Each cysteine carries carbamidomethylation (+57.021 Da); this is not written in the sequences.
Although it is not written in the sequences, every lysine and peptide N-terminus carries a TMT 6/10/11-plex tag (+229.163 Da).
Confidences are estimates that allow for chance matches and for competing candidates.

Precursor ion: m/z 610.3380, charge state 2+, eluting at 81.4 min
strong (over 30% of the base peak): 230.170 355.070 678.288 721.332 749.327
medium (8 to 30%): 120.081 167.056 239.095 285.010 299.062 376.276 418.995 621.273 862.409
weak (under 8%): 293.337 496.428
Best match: CCAGAIIIL
Estimated confidence: 95%
Alternative assignments: nothing close
PTMs: only the fixed ones; Elemental formula: C50[13C]4H95N12[15N]O14S2; Precursor error: -4.3 ppm; Intensity explained: 61%; Backbone bonds with an ion: 4 of 8; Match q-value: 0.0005; Source protein: Pyruvate kinase (pklr, Q7SXK3); Position in protein: 430-438; Neutral mass: 1218.661 Da
Fragment matches: intact tag = 230.170; b3 = 621.273; b4 = 678.288; a5 = 721.332; b5 = 749.327; b6 = 862.409

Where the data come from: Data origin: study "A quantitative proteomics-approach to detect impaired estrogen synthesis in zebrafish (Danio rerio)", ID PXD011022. The sample material stems from Danio rerio. Sample conditions: material: liver; time: 21 days exposure. The peptides result from digestion with trypsin. The experiment used Q Exactive as its mass spectrometer.